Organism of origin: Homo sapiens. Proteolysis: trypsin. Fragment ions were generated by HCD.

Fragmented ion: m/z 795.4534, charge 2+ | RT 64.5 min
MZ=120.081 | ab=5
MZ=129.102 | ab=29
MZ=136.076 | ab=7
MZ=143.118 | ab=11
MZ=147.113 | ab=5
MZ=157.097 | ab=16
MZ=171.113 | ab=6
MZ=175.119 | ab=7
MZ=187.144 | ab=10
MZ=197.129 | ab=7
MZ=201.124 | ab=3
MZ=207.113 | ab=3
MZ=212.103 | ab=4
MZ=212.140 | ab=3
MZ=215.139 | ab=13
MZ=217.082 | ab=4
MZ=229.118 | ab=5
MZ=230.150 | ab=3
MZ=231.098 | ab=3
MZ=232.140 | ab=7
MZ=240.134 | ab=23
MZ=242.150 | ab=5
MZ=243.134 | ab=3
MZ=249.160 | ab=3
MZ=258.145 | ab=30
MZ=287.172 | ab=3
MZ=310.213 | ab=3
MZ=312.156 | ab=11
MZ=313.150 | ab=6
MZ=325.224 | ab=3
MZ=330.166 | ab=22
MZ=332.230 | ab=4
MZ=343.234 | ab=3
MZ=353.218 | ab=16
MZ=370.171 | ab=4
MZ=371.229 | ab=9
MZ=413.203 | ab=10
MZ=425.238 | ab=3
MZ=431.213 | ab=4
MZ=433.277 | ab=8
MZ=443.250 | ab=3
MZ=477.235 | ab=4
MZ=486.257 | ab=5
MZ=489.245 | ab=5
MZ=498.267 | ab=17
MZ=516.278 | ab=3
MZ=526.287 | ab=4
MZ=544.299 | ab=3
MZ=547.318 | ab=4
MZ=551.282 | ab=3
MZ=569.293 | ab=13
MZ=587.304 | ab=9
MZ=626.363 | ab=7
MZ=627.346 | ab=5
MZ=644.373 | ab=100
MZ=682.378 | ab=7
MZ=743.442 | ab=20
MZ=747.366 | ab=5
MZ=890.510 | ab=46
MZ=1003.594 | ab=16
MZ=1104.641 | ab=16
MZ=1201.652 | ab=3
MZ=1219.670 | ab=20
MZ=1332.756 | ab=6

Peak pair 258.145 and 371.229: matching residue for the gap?
The gap is 113.084, which matches leucine or isoleucine (L/I), residue mass 113.084.

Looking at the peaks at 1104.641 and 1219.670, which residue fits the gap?
It works out to 115.029, which fits aspartate (D) (residue mass 115.027).

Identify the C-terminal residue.
That is lysine (K).

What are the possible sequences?
1. [Carbamyl]-LTLDTIFVPNTGKK, high

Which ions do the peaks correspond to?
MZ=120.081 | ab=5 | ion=F immonium
MZ=129.102 | ab=29 | ion=a(1)
MZ=136.076 | ab=7 | ion=none
MZ=143.118 | ab=11 | ion=none
MZ=147.113 | ab=5 | ion=y(1)
MZ=157.097 | ab=16 | ion=b(1)
MZ=171.113 | ab=6 | ion=none
MZ=175.119 | ab=7 | ion=none
MZ=187.144 | ab=10 | ion=internal TL-CO
MZ=197.129 | ab=7 | ion=internal VP
MZ=201.124 | ab=3 | ion=internal LD-CO
MZ=207.113 | ab=3 | ion=none
MZ=212.103 | ab=4 | ion=internal PN
MZ=212.140 | ab=3 | ion=none
MZ=215.139 | ab=13 | ion=internal TL
MZ=217.082 | ab=4 | ion=internal DT
MZ=229.118 | ab=5 | ion=internal LD
MZ=230.150 | ab=3 | ion=a(2)
MZ=231.098 | ab=3 | ion=none
MZ=232.140 | ab=7 | ion=none
MZ=240.134 | ab=23 | ion=b(2)-H2O
MZ=242.150 | ab=5 | ion=none
MZ=243.134 | ab=3 | ion=none
MZ=249.160 | ab=3 | ion=none
MZ=258.145 | ab=30 | ion=b(2)
MZ=287.172 | ab=3 | ion=internal TGK
MZ=310.213 | ab=3 | ion=none
MZ=312.156 | ab=11 | ion=internal TLD-H2O
MZ=313.150 | ab=6 | ion=internal PNT
MZ=325.224 | ab=3 | ion=none
MZ=330.166 | ab=22 | ion=internal TLD
MZ=332.230 | ab=4 | ion=y(3)
MZ=343.234 | ab=3 | ion=a(3)
MZ=353.218 | ab=16 | ion=b(3)-H2O
MZ=370.171 | ab=4 | ion=internal PNTG
MZ=371.229 | ab=9 | ion=b(3)
MZ=413.203 | ab=10 | ion=none
MZ=425.238 | ab=3 | ion=none
MZ=431.213 | ab=4 | ion=internal TLDT
MZ=433.277 | ab=8 | ion=y(4)
MZ=443.250 | ab=3 | ion=internal LDTI
MZ=477.235 | ab=4 | ion=internal DTIF
MZ=486.257 | ab=5 | ion=b(4)
MZ=489.245 | ab=5 | ion=none
MZ=498.267 | ab=17 | ion=internal PNTGK
MZ=516.278 | ab=3 | ion=none
MZ=526.287 | ab=4 | ion=none
MZ=544.299 | ab=3 | ion=none
MZ=547.318 | ab=4 | ion=y(5)
MZ=551.282 | ab=3 | ion=none
MZ=569.293 | ab=13 | ion=b(5)-H2O
MZ=587.304 | ab=9 | ion=b(5)
MZ=626.363 | ab=7 | ion=y(6)-H2O
MZ=627.346 | ab=5 | ion=y(6)-NH3
MZ=644.373 | ab=100 | ion=y(6)
MZ=682.378 | ab=7 | ion=b(6)-H2O
MZ=743.442 | ab=20 | ion=y(7)
MZ=747.366 | ab=5 | ion=none
MZ=890.510 | ab=46 | ion=y(8)
MZ=1003.594 | ab=16 | ion=y(9)
MZ=1104.641 | ab=16 | ion=y(10)
MZ=1201.652 | ab=3 | ion=y(11)-H2O
MZ=1219.670 | ab=20 | ion=y(11)
MZ=1332.756 | ab=6 | ion=y(12)

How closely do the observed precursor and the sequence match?
The computed m/z is 795.4485; the error is therefore +6.2 ppm.

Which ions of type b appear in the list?
b1, b2, b3, b4 and b5.